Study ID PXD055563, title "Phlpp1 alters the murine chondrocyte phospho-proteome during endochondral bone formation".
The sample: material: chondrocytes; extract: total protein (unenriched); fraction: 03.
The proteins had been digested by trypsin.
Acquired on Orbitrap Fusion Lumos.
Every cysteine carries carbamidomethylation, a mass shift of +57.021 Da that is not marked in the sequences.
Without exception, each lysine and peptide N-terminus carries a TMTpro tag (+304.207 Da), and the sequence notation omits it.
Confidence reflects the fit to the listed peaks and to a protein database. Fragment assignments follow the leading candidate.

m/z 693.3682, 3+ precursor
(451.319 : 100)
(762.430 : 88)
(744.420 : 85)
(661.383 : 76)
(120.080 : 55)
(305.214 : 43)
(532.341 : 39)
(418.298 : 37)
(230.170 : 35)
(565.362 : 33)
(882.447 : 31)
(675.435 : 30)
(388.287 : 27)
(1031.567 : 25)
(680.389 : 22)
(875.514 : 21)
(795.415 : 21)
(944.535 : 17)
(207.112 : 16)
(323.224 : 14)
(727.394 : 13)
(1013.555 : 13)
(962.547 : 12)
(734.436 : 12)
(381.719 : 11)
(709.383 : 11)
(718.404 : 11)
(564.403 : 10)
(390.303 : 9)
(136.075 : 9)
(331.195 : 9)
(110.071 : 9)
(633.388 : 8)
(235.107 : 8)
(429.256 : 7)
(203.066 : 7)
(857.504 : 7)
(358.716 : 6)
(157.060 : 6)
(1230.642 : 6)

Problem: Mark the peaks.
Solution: 120.08 -> imm(F), 203.07 -> int(SD), 207.11 -> int(SF-CO), 235.11 -> int(SF), 305.21 -> tag ion, 390.30 -> a1+, 418.30 -> b1+, 451.32 -> y1+, 532.34 -> b2+, 565.36 -> y2+, 633.39 -> a3+, 661.38 -> b3+, 680.39 -> y3+, 734.44 -> a4+, 744.42 -> b4-H2O+, 762.43 -> b4+, 795.42 -> y4+, 857.50 -> b5-H2O+, 875.51 -> b5+, 882.45 -> y5+, 944.54 -> b6-H2O+, 962.55 -> b6+, 1031.57 -> b7-H2O+

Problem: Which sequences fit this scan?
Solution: LNETLSSFSDDNK (prob. 0.99)

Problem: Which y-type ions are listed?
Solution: y1, y2, y3, y4 and y5.